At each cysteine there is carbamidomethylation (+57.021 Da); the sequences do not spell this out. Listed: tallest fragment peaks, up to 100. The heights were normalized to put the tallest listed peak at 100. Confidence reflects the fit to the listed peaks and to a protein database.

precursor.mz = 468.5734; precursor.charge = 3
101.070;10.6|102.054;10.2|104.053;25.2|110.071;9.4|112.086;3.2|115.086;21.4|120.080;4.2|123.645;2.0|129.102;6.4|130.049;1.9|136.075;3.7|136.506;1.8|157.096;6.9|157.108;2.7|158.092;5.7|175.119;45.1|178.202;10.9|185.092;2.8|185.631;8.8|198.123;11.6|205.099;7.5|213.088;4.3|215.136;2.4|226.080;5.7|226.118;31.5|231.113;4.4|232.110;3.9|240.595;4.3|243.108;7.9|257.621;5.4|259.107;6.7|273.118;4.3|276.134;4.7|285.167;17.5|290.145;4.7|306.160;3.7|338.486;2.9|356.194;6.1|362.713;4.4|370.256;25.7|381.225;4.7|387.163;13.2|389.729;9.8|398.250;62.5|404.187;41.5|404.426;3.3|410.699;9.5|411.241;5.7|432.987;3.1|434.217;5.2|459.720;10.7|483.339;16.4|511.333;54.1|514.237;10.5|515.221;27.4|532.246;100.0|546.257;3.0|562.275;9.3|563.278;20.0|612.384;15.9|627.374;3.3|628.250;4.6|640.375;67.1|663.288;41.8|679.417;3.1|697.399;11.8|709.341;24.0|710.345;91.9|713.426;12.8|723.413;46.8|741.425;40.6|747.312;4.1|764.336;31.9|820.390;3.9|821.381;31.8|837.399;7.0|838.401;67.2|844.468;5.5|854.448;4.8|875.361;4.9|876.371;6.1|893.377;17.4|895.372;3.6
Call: RQILETMQNDR
Confidence in the match: 99%
Other candidates: none
Mods: none
Theoretical neutral mass: 1402.6987 Da
Precursor error: -0.2 ppm
Share of listed intensity explained: 60%
Bond coverage: 9 of 10
Fragment ions: y(1) = 175.119, y(2) = 290.145, y(3) = 404.187, y(4) = 532.246, y(5) = 663.288, y(6) = 764.336, y(7) = 893.377, b(2) = 285.167, b(3) = 398.250, b(4) = 511.333, b(5) = 640.375, b(6) = 741.425, y(1)-18 = 157.108, y(1)-17 = 158.092, y(2)-17 = 273.118, y(3)-17 = 387.163, y(4)-18 = 514.237, y(4)-17 = 515.221, y(4)-18^2 = 257.621, y(6)-17 = 747.312, y(7)-18 = 875.361, b(3)-17 = 381.225, b(6)-18 = 723.413, b(7)-18 = 854.448, a(3) = 370.256, a(4) = 483.339, a(5) = 612.384, a(6) = 713.426, int(QN) = 243.108, imm. Q = 101.070, imm. E = 102.054, imm. M = 104.053, imm. R-17 = 112.086

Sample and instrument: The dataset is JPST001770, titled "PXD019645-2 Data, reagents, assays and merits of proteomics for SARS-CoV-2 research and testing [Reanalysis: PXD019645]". The protease here was trypsin. MS used: Orbitrap Fusion Lumos.